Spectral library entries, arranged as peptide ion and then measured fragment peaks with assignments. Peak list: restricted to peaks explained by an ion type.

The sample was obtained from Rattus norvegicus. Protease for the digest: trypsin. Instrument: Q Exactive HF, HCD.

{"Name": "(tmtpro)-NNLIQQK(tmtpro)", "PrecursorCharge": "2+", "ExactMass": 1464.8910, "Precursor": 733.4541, "moz": [228.1345,305.2147,391.2627,419.2577,451.3204,505.3063,533.3013,562.3534,579.3792,618.3904,646.3851,689.4263,690.4109,707.4381,731.4747,742.4421,759.4692,820.5226,859.5317,870.4991,887.5280,933.6051,1015.5873], "h": [8,52,11,42,67,15,80,14,35,48,100,9,23,36,15,7,57,18,5,5,26,5,6], "annotation": ["internal NL","tag ion","a1","b1","y1","a2","b2","y2-17","y2","a3","b3","y3-18","y3-17","y3","a4","b4-17","b4","y4","a5","b5-17","b5","y5","b6"]}
Assignment confidence: 0.99

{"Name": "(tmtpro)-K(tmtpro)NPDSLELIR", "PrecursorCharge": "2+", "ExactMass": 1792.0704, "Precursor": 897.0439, "moz": [158.0927,175.1192,271.1769,288.2031,305.2146,330.1662,401.2874,443.2503,530.3299,575.8392,632.3813,696.9030,730.4468,737.5178,753.4446,828.4459,851.5598,942.5259,1039.5435,1056.5675,1063.6416], "h": [5,36,5,5,36,5,24,5,4,6,6,16,100,10,6,4,8,13,8,8,7], "annotation": ["y1-17","y1","y2-17","y2","tag ion","internal SLE","y3","internal SLEL","y4","b5^2+","b6^2+","b7^2+","y6","b1","b8^2+","y7-17","b2","y8","y9-17","y9","b4"]}
Assignment confidence: 0.99

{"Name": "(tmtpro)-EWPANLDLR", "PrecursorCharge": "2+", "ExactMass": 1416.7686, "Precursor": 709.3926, "moz": [141.1024,157.1085,158.0926,159.0919,169.0973,175.1191,200.1395,228.1344,271.1765,283.1401,288.2029,305.2144,343.1614,355.1764,386.2033,396.2242,403.2303,406.2621,434.2572,511.2517,592.3420,613.3302,620.3367,781.4202,788.4273,798.4474,902.4696,967.4971,984.5267], "h": [2,2,8,7,3,36,2,3,10,10,100,4,2,2,3,4,3,6,26,9,6,2,14,3,3,10,3,2,10], "annotation": ["internal PA-28","y1-18","y1-17","imm. W","internal PA","y1","internal NL-28","internal NL","y2-17","internal PAN","y2","tag ion","internal NLD","internal WPA","y3-17","internal PANL","y3","a1","b1","internal PANLD","a2","y5-17","b2","y7-17","b4","y7","b5","y8-17","y8"]}
Assignment confidence: 0.99

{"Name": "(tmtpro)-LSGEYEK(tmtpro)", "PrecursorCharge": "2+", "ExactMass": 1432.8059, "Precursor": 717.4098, "moz": [136.0759,305.2144,390.3035,418.2986,451.3201,505.3307,562.3520,580.3627,663.4018,691.3954,743.4265,826.4617,854.4588,929.4899,955.5076,983.5017,1016.5237], "h": [16,100,61,92,73,34,13,26,21,57,24,12,21,15,8,18,24], "annotation": ["imm. Y","tag ion","a1","b1","y1","b2","b3","y2","a4","b4","y3","a5","b5","y5","a6","b6","y6"]}
Assignment confidence: 0.99

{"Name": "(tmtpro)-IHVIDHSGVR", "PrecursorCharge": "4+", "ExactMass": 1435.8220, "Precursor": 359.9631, "moz": [158.0927,175.1193,269.1486,274.1877,278.1535,278.1827,305.2147,331.2093,390.3039,418.2412,418.2989,465.2459,527.3635,537.2903,555.3008,555.3578,670.3270,783.4106], "h": [27,84,12,5,8,28,100,21,40,43,84,7,6,9,23,22,10,5], "annotation": ["y1-17","y1","y5-18^2+","y2","y5^2+","b2^2+","tag ion","y3","a1","y4","b1","internal HVID","a2","y5-18","y5","b2","y6","y7"]}
Assignment confidence: 0.99

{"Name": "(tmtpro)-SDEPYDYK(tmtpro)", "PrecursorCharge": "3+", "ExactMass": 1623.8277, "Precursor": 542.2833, "moz": [136.0757,227.1026,233.1283,245.0768,251.1025,261.1231,279.0975,305.2140,364.2513,376.1500,392.2461,451.3196,489.2635,507.2732,608.3209,614.3830,618.3054,636.3157,711.3995,729.4099,733.3669,874.4620,892.4731,1011.4595], "h": [49,1,19,1,12,5,1,14,1,15,7,54,2,63,29,22,7,100,2,14,1,1,2,3], "annotation": ["imm. Y","internal EP","internal PY-28","internal DE","internal YD-28","internal PY","internal YD","tag ion","a1","internal PYD","b1","y1","b2-18","b2","a3","y2","b3-18","b3","y3-18","y3","b4","y4-18","y4","b6"]}
Assignment confidence: 0.99